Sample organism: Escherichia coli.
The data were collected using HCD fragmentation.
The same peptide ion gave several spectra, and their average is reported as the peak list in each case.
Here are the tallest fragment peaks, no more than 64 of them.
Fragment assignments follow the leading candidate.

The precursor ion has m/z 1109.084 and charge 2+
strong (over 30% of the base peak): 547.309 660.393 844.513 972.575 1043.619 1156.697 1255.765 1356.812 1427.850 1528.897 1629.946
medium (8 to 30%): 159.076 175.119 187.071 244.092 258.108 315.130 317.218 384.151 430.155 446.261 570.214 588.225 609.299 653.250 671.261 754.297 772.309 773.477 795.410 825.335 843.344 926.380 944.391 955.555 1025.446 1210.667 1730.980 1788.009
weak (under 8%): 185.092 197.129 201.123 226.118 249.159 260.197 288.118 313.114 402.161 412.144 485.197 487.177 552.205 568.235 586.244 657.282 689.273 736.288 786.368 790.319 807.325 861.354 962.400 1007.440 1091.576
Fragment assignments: 260.197 = y2 +LK, 317.218 = y3 +G, 446.261 = y4 +E, 547.309 = y5 +T, 660.393 = y6 +I, 773.477 = y7 +I, 844.513 = y8 +A, 972.575 = y9 +Q, 1043.619 = y10 +A, 1156.697 = y11 +L, 1255.765 = y12 +V, 1356.812 = y13 +T, 1427.850 = y14 +A, 1528.897 = y15 +T, 1629.946 = y16 +T, 1730.980 = y17 +T, 1788.009 = y18 +G, 187.071 = b2 +DA, 258.108 = b3 +A, 315.130 = b4 +G, 430.155 = b5 +D, 487.177 = b6 +G, 588.225 = b7 +T, 689.273 = b8 +T, 790.319 = b9 +T, 861.354 = b10 +A, 962.400 = b11 +T, 955.555 = y9-NH3, 412.144 = b5-H2O, 570.214 = b7-H2O, 671.261 = b8-H2O, 772.309 = b9-H2O, 843.344 = b10-H2O, 944.391 = b11-H2O, 159.076 = a2, 402.161 = a5, 201.123 = internal TV, 244.092 = internal AGD, 288.118 = internal TEG
Sequence: DAAGDGTTTATVLAQAIITEGLK
Est. probability: 0.99
PTMs: none
Theoretical neutral mass: 2216.1536 Da
Matched intensity: 81%
Bonds covered: 20 of 22
Protein: Chaperonin GroEL (groEL, P0A6F5)